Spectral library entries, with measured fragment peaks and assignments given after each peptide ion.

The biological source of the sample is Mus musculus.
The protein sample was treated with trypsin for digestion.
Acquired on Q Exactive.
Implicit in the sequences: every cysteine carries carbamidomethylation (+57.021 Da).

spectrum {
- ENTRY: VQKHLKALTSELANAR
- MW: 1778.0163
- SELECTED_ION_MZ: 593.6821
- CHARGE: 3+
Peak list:
  760.394;1000 [y7]
  129.102;866
  861.448;855 [y8]
  544.320;827 [y5]
  431.236;729 [y4]
  673.360;561 [y6]
  231.123;427
  175.119;425 [y1]
  975.526;368
  181.633;366
  1173.651;345 [y11]
  228.134;345 [b2]
  251.150;338 [internal HL]
  1286.738;301 [y12]
  223.155;290 [internal HL-CO]
  406.720;288
  475.277;263 [b4-H2O]
  1045.558;247 [y10]
  712.903;246
  313.569;236
  211.143;208
  343.172;202 [y3-NH3]
  379.247;201 [internal KHL]
  397.234;199
  211.108;194 [b2-NH3]
  482.206;191
  396.258;190
  320.378;184
  386.375;182
  397.180;182
  189.085;180
  133.086;149
  161.093;148
  220.623;147
  165.345;146
  157.134;143
  240.689;131
  146.510;123
  124.921;117
  142.045;111
}
ID confidence: very high